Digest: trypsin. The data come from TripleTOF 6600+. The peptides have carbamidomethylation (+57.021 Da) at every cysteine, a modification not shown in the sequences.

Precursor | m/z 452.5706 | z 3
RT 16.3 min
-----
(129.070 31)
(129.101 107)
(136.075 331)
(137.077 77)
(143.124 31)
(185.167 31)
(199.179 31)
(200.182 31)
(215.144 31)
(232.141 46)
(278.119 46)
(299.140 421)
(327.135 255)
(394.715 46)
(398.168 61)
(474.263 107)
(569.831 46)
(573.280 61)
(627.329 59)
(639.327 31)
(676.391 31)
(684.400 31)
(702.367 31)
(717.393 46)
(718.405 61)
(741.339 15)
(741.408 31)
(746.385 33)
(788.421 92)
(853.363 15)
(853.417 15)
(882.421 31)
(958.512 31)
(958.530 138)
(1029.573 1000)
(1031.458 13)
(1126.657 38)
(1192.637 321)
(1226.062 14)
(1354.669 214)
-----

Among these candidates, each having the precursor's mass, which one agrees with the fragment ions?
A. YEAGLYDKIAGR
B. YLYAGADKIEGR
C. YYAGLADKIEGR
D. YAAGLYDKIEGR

Final answer: C, YYAGLADKIEGR. Match counts for b and y ions: 2 for A, 7 for B, 11 for C and 5 for D.

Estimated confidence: 99%
Fragment annotation:
y_2	232.141
y_4	474.263
y_6	717.393
y_7	788.421
y_7++	394.715
y_9	958.530
y_10	1029.573
y_11	1192.637
b_2	327.135
b_3	398.168
b_8	882.421
a_2	299.140
immonium Y	136.075
immonium Y M+1	137.077